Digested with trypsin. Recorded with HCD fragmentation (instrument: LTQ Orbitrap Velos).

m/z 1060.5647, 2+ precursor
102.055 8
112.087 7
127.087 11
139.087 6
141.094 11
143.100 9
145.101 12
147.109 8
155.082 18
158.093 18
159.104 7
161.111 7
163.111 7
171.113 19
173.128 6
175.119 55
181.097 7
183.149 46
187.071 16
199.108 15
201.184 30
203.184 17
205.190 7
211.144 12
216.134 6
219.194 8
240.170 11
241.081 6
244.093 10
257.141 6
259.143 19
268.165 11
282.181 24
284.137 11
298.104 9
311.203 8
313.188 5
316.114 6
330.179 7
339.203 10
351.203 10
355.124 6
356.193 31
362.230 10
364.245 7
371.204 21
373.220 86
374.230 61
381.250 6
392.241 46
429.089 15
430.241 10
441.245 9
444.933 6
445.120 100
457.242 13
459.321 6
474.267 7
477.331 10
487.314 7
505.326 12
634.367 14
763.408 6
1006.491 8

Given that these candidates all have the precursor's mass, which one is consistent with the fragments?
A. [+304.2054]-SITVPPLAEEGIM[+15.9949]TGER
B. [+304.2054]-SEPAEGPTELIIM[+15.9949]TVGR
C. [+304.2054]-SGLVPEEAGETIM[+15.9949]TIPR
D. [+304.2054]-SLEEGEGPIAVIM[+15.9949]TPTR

D; [+304.2054]-SLEEGEGPIAVIM[+15.9949]TPTR. Matched b and y ions per candidate: 3 for A, 2 for B, 2 for C and 8 for D.

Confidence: very high
Interpreted peaks: 102.055 (immonium E), 112.087 (immonium R-NH3), 158.093 (y1-NH3), 175.119 (y1), 244.093 (GEG internal), 259.143 (y2-NH3), 268.165 (GPI internal), 282.181 (PIA internal), 298.104 (EEG-H2O internal), 316.114 (EEG internal), 339.203 (GPIA internal), 356.193 (y3-NH3), 364.245 (a1), 373.220 (y3), 381.250 (PIAV internal), 392.241 (b1), 457.242 (y4-NH3), 474.267 (y4), 477.331 (a2), 487.314 (b2-H2O), 505.326 (b2), 634.367 (b3), 763.408 (b4), 1006.491 (b7)